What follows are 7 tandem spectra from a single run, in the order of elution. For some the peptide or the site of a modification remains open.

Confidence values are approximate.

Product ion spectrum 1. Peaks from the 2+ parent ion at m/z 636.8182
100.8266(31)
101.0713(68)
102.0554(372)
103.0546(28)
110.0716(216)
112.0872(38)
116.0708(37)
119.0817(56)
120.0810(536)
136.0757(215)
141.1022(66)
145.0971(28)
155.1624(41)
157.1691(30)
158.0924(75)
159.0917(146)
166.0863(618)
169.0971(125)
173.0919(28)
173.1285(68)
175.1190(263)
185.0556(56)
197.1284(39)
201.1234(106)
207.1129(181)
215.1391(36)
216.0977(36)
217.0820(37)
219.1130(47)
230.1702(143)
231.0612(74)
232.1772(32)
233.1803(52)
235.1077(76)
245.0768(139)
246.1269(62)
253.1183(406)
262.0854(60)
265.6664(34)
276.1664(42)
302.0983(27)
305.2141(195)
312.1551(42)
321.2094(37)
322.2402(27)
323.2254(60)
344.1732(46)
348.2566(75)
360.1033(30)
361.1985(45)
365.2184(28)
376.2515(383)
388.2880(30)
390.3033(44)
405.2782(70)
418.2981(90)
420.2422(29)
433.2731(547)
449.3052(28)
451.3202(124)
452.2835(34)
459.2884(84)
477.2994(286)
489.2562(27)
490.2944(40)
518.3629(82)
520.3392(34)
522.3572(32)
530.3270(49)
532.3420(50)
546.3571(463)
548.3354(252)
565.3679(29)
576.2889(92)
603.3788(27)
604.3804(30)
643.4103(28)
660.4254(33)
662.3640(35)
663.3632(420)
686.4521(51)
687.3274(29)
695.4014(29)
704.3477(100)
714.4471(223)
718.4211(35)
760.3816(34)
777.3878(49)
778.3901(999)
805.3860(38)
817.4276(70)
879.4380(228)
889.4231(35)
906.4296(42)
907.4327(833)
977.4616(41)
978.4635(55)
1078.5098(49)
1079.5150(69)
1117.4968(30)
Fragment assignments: 166.0863: y1+, 253.1183: y2+, 376.2515: b1+, 477.2994: b2+, 548.3354: b3+, 663.3632: b4+, 778.3901: b5+, 907.4327: b6+, 235.1077: y2-H2O+, 459.2884: b2-H2O+, 530.3270: b3-H2O+, 760.3816: b5-H2O+, 889.4231: b6-H2O+, 348.2566: a1+, 449.3052: a2+, 520.3392: a3+, 879.4380: a6+, 145.0971: int. TA-CO, 173.0919: int. TA, 173.1285: int. LS-CO, 201.1234: int. LS, 217.0820: int. DE-CO, 231.0612: int. DD, 245.0768: int. DE, 302.0983: int. ADD, 360.1033: int. DDE, 102.0554: imm. E, 120.0810: imm. F, 305.2141: whole tag
Peptide call: [TMTpro]-ATADDELSF
Assignment confidence: very high
Backbone bonds with an ion: 8 of 8

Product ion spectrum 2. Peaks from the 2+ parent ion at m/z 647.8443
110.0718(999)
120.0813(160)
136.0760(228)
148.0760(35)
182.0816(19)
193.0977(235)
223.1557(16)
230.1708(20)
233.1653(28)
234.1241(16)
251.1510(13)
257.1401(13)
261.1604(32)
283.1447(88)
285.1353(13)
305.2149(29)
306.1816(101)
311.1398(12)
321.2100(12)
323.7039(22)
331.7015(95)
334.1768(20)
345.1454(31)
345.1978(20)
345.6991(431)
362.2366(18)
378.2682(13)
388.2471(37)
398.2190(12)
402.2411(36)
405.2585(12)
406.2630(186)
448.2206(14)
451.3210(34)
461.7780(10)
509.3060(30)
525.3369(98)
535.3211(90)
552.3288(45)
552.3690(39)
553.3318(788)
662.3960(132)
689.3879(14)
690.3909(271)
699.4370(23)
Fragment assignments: 182.0816: y1+, 345.1454: y2+, 406.2630: b1+, 553.3318: b2+, 690.3909: b3+, 402.2411: b4++, 535.3211: b2-H2O+, 378.2682: a1+, 525.3369: a2+, 662.3960: a3+, 223.1557: int. HI-CO, 233.1653: int. IF-CO, 251.1510: int. HI, 257.1401: int. FH-CO, 261.1604: int. IF, 283.1447: int. FY-CO, 285.1353: int. FH, 311.1398: int. FY, 398.2190: int. FHI, 110.0718: imm. H, 120.0813: imm. F, 136.0760: imm. Y, 305.2149: whole tag
Peptide call: [TMTpro]-TFHIFYY
Assignment confidence: very high
Backbone bonds with an ion: 6 of 6

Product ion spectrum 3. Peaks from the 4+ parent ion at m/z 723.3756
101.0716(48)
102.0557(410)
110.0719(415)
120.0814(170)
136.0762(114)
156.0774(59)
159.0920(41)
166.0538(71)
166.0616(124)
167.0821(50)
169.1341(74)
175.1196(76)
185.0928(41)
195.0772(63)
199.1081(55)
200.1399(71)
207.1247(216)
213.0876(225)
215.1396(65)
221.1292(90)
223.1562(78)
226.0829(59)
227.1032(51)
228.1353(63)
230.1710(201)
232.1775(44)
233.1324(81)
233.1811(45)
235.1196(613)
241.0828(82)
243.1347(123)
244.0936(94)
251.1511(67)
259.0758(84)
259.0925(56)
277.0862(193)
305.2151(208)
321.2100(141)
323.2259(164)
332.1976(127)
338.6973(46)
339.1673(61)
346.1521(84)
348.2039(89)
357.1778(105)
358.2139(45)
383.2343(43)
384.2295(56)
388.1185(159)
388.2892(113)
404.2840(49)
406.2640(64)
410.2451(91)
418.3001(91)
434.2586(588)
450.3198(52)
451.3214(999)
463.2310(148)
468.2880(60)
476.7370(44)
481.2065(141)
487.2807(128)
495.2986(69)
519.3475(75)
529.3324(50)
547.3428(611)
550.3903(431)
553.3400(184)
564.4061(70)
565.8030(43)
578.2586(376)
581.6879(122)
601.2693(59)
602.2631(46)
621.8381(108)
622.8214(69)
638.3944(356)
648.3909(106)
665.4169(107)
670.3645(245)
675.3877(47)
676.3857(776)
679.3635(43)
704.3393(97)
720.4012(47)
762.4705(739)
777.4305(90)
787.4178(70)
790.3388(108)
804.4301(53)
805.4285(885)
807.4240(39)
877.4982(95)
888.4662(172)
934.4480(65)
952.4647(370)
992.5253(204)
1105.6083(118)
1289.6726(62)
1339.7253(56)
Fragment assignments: 451.3214: y1+, 550.3903: y2+, 665.4169: y3+, 762.4705: y4+, 877.4982: y5+, 992.5253: y6+, 1105.6083: y7+, 621.8381: y8++, 1339.7253: y9+, 670.3645: y9++, 434.2586: b1+, 547.3428: b2+, 676.3857: b3+, 805.4285: b4+, 952.4647: b5+, 529.3324: b2-H2O+, 787.4178: b4-H2O+, 888.4662: b5-CH4SO+, 934.4480: b5-H2O+, 406.2640: a1+, 519.3475: a2+, 648.3909: a3+, 777.4305: a4+, 185.0928: int. DP-CO, 199.1081: int. EP-CO, 200.1399: int. NL-CO, 207.1247: int. PH-CO, 213.0876: int. DP, 215.1396: int. LE-CO, 223.1562: int. HI-CO, 226.0829: int. EN-H2O, 227.1032: int. EP, 228.1353: int. NL, 235.1196: int. PH, 241.0828: int. EE-H2O, 243.1347: int. LE, 244.0936: int. EN, 251.1511: int. HI, 259.0758: int. EM[Oxidation]-H2O, 259.0925: int. EE, 277.0862: int. EM[Oxidation], 339.1673: int. IEN-H2O, 348.2039: int. PHI, 357.1778: int. IEN, 463.2310: int. PHID, 481.2065: int. HIDD, 578.2586: int. PHIDD, 102.0557: imm. E, 110.0719: imm. H, 305.2151: whole tag
Peptide call: [TMTpro]-ELEEM[Oxidation]IENLEPHIDDPDVK[TMTpro] picked at isotope +1
Assignment confidence: very high
Backbone bonds with an ion: 14 of 18

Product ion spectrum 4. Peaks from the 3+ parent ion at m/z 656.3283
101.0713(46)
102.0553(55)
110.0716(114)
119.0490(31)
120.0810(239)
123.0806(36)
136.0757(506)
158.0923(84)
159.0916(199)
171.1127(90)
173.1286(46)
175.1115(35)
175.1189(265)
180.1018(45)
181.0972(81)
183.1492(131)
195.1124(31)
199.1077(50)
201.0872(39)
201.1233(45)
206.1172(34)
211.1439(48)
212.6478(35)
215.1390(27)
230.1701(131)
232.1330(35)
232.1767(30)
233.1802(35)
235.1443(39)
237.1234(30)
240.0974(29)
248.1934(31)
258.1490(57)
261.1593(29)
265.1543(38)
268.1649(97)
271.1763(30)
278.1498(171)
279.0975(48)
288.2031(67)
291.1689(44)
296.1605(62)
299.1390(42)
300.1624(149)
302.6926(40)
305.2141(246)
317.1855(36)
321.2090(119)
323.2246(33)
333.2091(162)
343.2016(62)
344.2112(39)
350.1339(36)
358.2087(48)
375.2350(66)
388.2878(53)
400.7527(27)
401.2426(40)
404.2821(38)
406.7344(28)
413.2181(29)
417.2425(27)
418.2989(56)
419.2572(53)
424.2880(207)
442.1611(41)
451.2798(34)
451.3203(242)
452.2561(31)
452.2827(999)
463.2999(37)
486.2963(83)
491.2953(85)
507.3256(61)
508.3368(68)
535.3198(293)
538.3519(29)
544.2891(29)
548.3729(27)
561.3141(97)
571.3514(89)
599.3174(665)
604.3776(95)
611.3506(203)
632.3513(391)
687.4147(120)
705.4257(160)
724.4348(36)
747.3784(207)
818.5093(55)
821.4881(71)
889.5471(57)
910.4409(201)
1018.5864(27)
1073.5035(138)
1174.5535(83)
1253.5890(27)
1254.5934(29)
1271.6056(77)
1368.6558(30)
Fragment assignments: 175.1189: y1+, 288.2031: y2+, 375.2350: y3+, 561.3141: y4+, 632.3513: y5+, 747.3784: y6+, 910.4409: y7+, 1073.5035: y8+, 1174.5535: y9+, 1271.6056: y10+, 1368.6558: y11+, 452.2827: b1+, 599.3174: b2+, 158.0923: y1-NH3+, 271.1763: y2-NH3+, 358.2087: y3-NH3+, 544.2891: y4-NH3+, 1253.5890: y10-H2O+, 535.3198: b2-CH4SO+, 424.2880: a1+, 171.1127: int. PT-CO, 173.1286: int. SL-CO, 181.0972: int. PT-H2O, 195.1124: int. PP, 199.1077: int. PT, 201.1233: int. SL, 278.1498: int. PPT-H2O, 279.0975: int. YD, 296.1605: int. PPT, 350.1339: int. YDA, 442.1611: int. YYD, 120.0810: imm. F, 136.0757: imm. Y, 159.0916: imm. W, 305.2141: whole tag, 1254.5934: y10-H2O+ iso1
Peptide call: [TMTpro]-FM[Oxidation]PPTYYDAWSLR
Assignment confidence: very high
Backbone bonds with an ion: 12 of 12

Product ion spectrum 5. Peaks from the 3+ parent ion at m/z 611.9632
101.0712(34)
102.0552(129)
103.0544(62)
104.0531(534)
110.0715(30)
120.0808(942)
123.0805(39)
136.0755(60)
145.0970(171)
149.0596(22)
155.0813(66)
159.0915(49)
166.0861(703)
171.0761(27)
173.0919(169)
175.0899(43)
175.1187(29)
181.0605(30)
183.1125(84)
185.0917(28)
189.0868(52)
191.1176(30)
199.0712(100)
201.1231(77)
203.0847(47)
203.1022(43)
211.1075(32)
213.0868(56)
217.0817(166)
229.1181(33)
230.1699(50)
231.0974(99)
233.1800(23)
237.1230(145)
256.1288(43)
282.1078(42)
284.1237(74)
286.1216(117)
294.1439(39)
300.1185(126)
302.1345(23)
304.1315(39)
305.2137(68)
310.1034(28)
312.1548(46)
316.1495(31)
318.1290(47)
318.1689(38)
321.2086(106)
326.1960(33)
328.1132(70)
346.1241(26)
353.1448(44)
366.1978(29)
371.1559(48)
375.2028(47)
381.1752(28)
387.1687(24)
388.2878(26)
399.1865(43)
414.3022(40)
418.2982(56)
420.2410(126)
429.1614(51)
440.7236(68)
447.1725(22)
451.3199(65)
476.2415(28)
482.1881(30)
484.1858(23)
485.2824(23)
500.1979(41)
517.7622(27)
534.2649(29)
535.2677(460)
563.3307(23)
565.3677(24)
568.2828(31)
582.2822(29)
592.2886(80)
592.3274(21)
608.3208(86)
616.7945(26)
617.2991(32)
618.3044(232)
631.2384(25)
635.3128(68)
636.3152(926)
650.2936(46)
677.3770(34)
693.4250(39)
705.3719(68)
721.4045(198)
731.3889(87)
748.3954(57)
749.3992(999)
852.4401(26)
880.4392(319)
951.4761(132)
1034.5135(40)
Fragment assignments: 166.0861: y1+, 237.1230: y2+, 420.2410: b1+, 535.2677: b2+, 636.3152: b3+, 749.3992: b4+, 880.4392: b5+, 951.4761: b6+, 618.3044: b3-H2O+, 731.3889: b4-H2O+, 1034.5135: b7-H2O+, 608.3208: a3+, 721.4045: a4+, 852.4401: a5+, 145.0970: int. AT-CO, 155.0813: int. AT-H2O, 173.0919: int. AT, 175.0899: int. MA-CO, 183.1125: int. VT-H2O, 189.0868: int. DT-CO, 199.0712: int. DT-H2O, 201.1231: int. VT, 203.0847: int. MA, 203.1022: int. TE-CO, 211.1075: int. EV-H2O, 213.0868: int. TE-H2O, 217.0817: int. DT, 229.1181: int. EV, 231.0974: int. TE, 284.1237: int. ATE-H2O, 286.1216: int. MAT-H2O, 300.1185: int. TES-H2O, 302.1345: int. ATE, 304.1315: int. MAT, 316.1495: int. SEV, 318.1290: int. TES, 328.1132: int. ESE-H2O, 346.1241: int. ESE, 447.1725: int. TESE, 102.0552: imm. E, 104.0531: imm. M, 120.0808: imm. F, 305.2137: whole tag
Peptide call: [TMTpro]-DDTIMATESEVTAF
Assignment confidence: very high
Backbone bonds with an ion: 8 of 13

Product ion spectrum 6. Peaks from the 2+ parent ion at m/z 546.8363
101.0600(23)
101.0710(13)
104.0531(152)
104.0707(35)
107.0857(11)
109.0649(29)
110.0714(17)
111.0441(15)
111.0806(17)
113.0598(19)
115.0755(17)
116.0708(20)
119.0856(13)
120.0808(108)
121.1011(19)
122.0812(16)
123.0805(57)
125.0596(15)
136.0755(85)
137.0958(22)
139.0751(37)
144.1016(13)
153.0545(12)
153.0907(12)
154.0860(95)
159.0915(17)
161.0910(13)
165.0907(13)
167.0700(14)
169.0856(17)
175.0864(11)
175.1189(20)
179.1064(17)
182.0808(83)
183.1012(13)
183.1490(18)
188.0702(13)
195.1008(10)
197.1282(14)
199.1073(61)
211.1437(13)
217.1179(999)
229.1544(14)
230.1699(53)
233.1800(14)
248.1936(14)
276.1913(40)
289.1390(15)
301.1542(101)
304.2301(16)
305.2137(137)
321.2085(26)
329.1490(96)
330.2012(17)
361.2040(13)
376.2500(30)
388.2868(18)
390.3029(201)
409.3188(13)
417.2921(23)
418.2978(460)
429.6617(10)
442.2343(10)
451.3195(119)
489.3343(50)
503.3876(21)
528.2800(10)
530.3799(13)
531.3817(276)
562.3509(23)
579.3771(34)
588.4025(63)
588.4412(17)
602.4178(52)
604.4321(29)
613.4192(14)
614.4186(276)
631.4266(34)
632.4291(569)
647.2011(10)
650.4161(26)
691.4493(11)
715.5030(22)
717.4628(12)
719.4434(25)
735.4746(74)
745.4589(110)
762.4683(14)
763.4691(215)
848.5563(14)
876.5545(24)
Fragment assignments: 217.1179: y2+, 330.2012: y3+, 418.2978: b1+, 531.3817: b2+, 632.4291: b3+, 763.4691: b4+, 876.5545: b5+, 199.1073: y2-H2O+, 614.4186: b3-H2O+, 745.4589: b4-H2O+, 390.3029: a1+, 503.3876: a2+, 604.4321: a3+, 735.4746: a4+, 848.5563: a5+, 183.1490: int. LP-CO, 211.1437: int. LP, 104.0531: imm. M, 305.2137: whole tag
Peptide call: [TMTpro]-IITMLPT
Assignment confidence: moderate

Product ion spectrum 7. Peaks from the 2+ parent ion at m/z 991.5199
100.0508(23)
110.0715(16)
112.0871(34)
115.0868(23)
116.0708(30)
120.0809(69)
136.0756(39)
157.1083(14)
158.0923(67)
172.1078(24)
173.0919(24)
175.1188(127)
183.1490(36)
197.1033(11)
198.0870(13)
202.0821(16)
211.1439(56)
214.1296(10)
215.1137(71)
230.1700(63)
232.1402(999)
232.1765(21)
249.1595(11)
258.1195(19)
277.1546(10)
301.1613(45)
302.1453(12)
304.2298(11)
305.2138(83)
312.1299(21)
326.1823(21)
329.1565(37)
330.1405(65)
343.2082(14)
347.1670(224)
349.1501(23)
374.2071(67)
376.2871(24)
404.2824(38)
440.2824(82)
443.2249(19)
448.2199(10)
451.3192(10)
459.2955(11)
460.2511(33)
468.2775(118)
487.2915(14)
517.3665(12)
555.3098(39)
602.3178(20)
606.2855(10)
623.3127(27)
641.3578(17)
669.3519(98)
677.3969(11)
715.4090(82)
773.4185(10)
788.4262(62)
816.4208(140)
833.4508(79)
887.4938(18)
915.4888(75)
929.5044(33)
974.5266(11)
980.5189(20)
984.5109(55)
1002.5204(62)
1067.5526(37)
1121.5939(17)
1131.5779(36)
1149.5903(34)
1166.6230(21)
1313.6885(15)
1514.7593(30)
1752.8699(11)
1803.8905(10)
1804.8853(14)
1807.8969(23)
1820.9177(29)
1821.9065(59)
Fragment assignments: 175.1188: y1+, 232.1402: y2+, 347.1670: y3+, 460.2511: y4+, 623.3127: y5+, 833.4508: y7+, 980.5189: y8+, 1067.5526: y9+, 1166.6230: y10+, 1313.6885: y11+, 1514.7593: y13+, 468.2775: b1+, 555.3098: b2+, 669.3519: b3+, 816.4208: b4+, 915.4888: b5+, 1002.5204: b6+, 1149.5903: b7+, 157.1083: y1-H2O+, 158.0923: y1-NH3+, 214.1296: y2-H2O+, 215.1137: y2-NH3+, 329.1565: y3-H2O+, 330.1405: y3-NH3+, 443.2249: y4-NH3+, 606.2855: y5-NH3+, 984.5109: b6-H2O+, 1131.5779: b7-H2O+, 440.2824: a1+, 641.3578: a3+, 788.4262: a4+, 887.4938: a5+, 974.5266: a6+, 1121.5939: a7+, 183.1490: int. PL-CO, 202.0821: int. SN, 211.1439: int. PL, 249.1595: int. LY-CO, 277.1546: int. LY, 349.1501: int. SNF, 374.2071: int. PLY, 448.2199: int. SNFV, 487.2915: int. PLYL, 602.3178: int. PLYLN[Deamidated], 112.0871: imm. R-NH3, 120.0809: imm. F, 136.0756: imm. Y, 305.2138: whole tag
Peptide call: [TMTpro]-YSNFVSFPLYLN[Deamidated]GR
Assignment confidence: very high
Backbone bonds with an ion: 12 of 13

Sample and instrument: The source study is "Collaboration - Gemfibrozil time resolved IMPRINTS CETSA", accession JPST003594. The specimen is from Homo sapiens. Conditions of this sample: strain: PC3; fraction: 18. The protease here was trypsin. Fragmentation by HCD; spectra measured on Q Exactive.